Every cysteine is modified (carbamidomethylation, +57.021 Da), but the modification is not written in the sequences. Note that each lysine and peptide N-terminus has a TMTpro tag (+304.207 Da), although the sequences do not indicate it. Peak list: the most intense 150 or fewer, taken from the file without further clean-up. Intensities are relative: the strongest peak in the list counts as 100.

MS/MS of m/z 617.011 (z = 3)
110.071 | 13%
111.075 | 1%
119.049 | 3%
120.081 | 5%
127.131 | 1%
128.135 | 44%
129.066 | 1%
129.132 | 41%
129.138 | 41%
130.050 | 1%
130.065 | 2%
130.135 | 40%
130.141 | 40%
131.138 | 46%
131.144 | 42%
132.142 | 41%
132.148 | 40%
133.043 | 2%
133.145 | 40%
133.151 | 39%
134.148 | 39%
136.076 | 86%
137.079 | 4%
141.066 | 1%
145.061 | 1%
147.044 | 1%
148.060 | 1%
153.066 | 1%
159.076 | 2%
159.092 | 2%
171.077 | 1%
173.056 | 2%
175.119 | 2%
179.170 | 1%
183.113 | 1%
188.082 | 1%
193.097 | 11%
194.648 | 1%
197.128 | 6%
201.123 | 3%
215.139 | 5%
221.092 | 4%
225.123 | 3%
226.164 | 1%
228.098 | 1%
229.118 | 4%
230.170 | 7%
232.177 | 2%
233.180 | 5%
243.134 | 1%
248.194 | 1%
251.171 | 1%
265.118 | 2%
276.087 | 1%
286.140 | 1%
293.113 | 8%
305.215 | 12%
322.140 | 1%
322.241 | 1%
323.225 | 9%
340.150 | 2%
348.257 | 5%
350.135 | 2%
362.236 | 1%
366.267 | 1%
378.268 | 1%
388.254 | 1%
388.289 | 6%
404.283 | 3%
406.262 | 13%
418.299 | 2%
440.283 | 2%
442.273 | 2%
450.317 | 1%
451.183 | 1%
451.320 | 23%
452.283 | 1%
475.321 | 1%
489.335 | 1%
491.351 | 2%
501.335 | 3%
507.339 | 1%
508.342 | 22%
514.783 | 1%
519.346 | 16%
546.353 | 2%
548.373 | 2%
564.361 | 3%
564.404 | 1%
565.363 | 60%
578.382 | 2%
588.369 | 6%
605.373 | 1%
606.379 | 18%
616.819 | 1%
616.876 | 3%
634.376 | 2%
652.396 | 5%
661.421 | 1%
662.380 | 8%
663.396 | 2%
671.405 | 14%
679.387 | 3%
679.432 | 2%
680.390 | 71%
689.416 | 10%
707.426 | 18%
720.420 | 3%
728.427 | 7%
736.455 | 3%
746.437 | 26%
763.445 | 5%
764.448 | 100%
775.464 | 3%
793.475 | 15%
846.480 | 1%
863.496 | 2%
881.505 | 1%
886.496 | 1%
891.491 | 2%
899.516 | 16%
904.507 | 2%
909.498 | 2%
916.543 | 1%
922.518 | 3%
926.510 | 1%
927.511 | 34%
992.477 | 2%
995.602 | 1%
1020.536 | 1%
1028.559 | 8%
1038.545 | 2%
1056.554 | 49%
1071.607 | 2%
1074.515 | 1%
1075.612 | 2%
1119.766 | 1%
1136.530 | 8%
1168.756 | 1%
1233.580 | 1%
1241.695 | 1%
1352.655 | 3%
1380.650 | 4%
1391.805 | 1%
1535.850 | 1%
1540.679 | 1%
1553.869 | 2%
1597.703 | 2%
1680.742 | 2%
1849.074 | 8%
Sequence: TLSTGYEIDGGK [secure, 99%]
Elemental formula: C69[13C]14H135N15[15N]4O27; Calculated monoisotopic mass: 1848.0126 Da; Share of listed intensity explained: 85%; Bond coverage: 11 of 11; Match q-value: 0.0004; Organism: Rattus norvegicus; Order taken from the database: none
Ions assigned:
tag reporter	127.131
tag reporter	128.135
tag reporter	129.132
tag reporter	129.138
tag reporter	130.135
tag reporter	130.141
tag reporter	131.138
tag reporter	131.144
tag reporter	132.142
tag reporter	132.148
tag reporter	133.145
tag reporter	133.151
tag reporter	134.148
imm(Y)	136.076
imm(Y) M+1	137.079
int. TG-18	141.066
int. DG-28	145.061
int. TG	159.076
int. DG	173.056
int. LS-18	183.113
int. GY-28	193.097
int. LS	201.123
int. EI-28	215.139
int. GY	221.092
int. EI-18	225.123
y1^2+	226.164
int. ID	229.118
int. EI	243.134
int. YE-28	265.118
int. IDG	286.140
int. YE	293.113
intact tag	305.215
int. TGY	322.140
int. GYE	350.135
a1	378.268
b1	406.262
int. TGYE	451.183
y1	451.320
a2	491.351
b2-18	501.335
y2	508.342
b2	519.346
y3	565.363
a3	578.382
b3-18	588.369
b3	606.379
y4-18	662.380
a4	679.432
y4	680.390
b4-18	689.416
b4	707.426
a5	736.455
b5-18	746.437
b5	764.448
y5-18	775.464
y5	793.475
a6	899.516
y6-18	904.507
b6-18	909.498
y6	922.518
b6	927.511
a7	1028.559
b7-18	1038.545
b7	1056.554

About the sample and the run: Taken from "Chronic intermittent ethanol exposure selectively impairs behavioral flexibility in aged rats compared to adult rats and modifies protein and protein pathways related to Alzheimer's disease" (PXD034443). Species: Rattus norvegicus. The sample: material: hippocampus; time: aged (70 weeks old at start); tmt mix: ethanol gavage and water gavage rats; fraction: 1. enzyme=trypsin. Instrument for these spectra: Q Exactive HF.